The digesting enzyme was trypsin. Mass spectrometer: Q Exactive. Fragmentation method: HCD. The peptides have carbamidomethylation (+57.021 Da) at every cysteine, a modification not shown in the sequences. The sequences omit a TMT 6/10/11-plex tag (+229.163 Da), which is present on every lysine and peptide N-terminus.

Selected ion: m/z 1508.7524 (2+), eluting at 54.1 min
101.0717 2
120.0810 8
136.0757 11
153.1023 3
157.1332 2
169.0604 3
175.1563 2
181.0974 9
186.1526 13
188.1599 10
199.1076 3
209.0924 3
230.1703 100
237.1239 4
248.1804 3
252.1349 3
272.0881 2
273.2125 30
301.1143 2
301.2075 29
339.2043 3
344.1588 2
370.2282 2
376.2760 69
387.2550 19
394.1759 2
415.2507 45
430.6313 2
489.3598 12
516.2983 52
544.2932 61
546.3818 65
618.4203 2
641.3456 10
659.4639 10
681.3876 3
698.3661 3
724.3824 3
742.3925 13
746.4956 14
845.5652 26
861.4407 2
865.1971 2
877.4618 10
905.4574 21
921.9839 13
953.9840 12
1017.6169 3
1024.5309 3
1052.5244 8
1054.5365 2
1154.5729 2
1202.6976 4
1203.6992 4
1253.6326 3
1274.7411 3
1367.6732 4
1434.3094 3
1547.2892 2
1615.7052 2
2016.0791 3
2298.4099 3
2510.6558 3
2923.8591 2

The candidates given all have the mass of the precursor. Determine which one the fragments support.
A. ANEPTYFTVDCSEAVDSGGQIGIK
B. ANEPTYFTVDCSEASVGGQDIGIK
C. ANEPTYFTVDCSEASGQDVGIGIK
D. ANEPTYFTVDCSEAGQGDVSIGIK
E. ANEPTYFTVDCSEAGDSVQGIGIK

Answer D: ANEPTYFTVDCSEAGQGDVSIGIK. Matched b and y ions by option: 13 for A, 13 for B, 13 for C, 16 for D and 13 for E.

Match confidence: 99%
Annotated peaks:
- 101.0717: immonium Q
- 120.0810: immonium F
- 136.0757: immonium Y
- 181.0974: PT-H2O internal
- 199.1076: PT internal
- 230.1703: whole tag
- 273.2125: a1
- 301.1143: QGD internal
- 301.2075: b1
- 376.2760: y1
- 387.2550: a2
- 415.2507: b2
- 489.3598: y2
- 516.2983: a3
- 544.2932: b3
- 546.3818: y3
- 641.3456: b4
- 659.4639: y4
- 724.3824: b5-H2O
- 742.3925: b5
- 746.4956: y5
- 845.5652: y6
- 877.4618: a6
- 905.4574: b6
- 1017.6169: y8
- 1024.5309: a7
- 1052.5244: b7
- 1202.6976: y10
- 1203.6992: y10 iso1
- 1367.6732: b10